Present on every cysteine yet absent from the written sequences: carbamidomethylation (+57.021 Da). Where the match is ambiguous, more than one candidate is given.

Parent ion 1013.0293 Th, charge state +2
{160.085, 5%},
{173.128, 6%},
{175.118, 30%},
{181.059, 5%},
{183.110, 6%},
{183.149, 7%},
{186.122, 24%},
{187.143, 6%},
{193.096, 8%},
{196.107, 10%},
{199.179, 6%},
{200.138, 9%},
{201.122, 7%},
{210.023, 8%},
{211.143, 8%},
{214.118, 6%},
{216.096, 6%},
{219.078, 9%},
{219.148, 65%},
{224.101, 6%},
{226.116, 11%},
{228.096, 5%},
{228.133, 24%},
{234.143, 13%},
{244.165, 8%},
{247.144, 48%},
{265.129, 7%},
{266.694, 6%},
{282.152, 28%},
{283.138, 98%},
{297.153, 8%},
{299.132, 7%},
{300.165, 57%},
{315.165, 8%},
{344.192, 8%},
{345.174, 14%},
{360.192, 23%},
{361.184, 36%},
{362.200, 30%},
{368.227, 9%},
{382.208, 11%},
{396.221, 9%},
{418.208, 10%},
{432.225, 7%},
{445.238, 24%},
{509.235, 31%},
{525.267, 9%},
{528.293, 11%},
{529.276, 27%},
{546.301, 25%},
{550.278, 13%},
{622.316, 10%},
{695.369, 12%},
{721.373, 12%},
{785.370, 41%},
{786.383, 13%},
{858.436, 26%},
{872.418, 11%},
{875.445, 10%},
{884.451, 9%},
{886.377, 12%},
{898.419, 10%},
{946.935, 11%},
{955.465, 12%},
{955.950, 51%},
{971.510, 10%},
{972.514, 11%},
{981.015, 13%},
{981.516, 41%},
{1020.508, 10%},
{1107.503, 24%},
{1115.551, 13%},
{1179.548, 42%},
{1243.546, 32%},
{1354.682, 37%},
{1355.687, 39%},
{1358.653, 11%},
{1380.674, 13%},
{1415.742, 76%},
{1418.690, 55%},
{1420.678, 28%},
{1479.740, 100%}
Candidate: FVNGKPQGIEAVYIM[Oxidation]QSK, 0.99
Mods: oxidation on M15
Elemental formula: C91H145N23O27S
Calculated mass: 2024.0401 Da
Error: +1.9 ppm
Matched intensity: 46%
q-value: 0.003
Residues the ladder does not order: F1-V2, P6-A11, S17-K18
Fragment annotation:
ion	m/z
y2	234.14
y3	362.20
y4	509.24
y5	622.32
y6	785.37
y7	884.45
y13	1479.74
b2	247.14
b3	361.18
b4	418.21
b5	546.30
y3-H2O	344.19
y3-NH3	345.17
y4-CH4SO	445.24
y13-CH4SO	1415.74
b5-H2O	528.29
b5-NH3	529.28
a2	219.15
precursor-CH4SO(2+)	981.02
internal PQG	283.14
internal NGK	300.17
internal PQGI	396.22
internal PQGIE	525.27

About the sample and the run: Peptides were generated by digestion with trypsin. The instrument used was Q Exactive.